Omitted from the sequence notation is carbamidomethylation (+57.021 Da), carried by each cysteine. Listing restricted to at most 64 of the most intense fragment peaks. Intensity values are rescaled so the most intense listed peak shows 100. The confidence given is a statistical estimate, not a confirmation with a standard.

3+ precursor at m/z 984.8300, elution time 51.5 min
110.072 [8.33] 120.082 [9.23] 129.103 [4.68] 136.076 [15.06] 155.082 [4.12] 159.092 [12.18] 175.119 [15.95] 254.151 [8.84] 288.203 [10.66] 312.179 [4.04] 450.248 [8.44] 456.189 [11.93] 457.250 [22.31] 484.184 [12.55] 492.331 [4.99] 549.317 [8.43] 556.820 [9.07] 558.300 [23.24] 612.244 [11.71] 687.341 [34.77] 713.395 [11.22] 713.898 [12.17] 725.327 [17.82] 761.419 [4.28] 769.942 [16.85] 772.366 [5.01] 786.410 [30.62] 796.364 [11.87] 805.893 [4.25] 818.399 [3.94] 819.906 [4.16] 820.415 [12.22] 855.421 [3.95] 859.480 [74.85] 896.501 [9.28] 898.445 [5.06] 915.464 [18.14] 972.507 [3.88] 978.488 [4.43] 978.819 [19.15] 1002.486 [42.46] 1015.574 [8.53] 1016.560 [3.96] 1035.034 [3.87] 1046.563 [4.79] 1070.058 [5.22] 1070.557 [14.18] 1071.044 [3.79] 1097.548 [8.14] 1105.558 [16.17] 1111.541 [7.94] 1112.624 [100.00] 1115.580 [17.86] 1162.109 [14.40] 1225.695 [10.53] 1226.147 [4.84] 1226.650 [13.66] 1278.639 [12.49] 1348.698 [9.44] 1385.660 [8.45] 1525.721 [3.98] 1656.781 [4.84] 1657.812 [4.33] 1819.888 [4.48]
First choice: QEGWQLAASRFQGTLYLSEVETPNAR as its M+1 isotope
Estimated probability: 85%
Next best: none close
Share of listed intensity explained: 51%
Backbone bonds with an ion: 13 of 25
From protein: Decapping and exoribonuclease protein (DXO, O77932)
Location: 146-171
Organism: Homo sapiens
Neutral mass: 2951.468 Da (M+1 peak)
Order not shown by the fragments: Q1-W4, A8-L15, P23-A25
Labelled peaks: 120.082 (imm F); 136.076 (imm Y); 159.092 (imm W); 175.119 (y1); 457.250 (y4); 484.184 (b4-NH3); 558.300 (y5); 612.244 (b5-NH3); 687.341 (y6); 725.327 (b6-NH3); 772.366 (b14-NH3²⁺); 786.410 (y7); 796.364 (b7-NH3); 915.464 (y8); 978.488 (p-H2O³⁺); 978.819 (p-NH3³⁺); 1002.486 (y9); 1070.058 (y19²⁺); 1070.557 (y19²⁺ 13C); 1097.548 (y10-H2O); 1105.558 (y20²⁺); 1115.580 (y10); 1162.109 (y21²⁺); 1226.147 (y22²⁺); 1226.650 (y22²⁺ 13C); 1278.639 (y11); 1385.660 (b12-NH3); 1656.781 (b15-NH3); 1819.888 (b16-NH3)

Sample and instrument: Origin (species): Homo sapiens. Enzymatic digestion was performed using trypsin. Precursor fragmentation: HCD.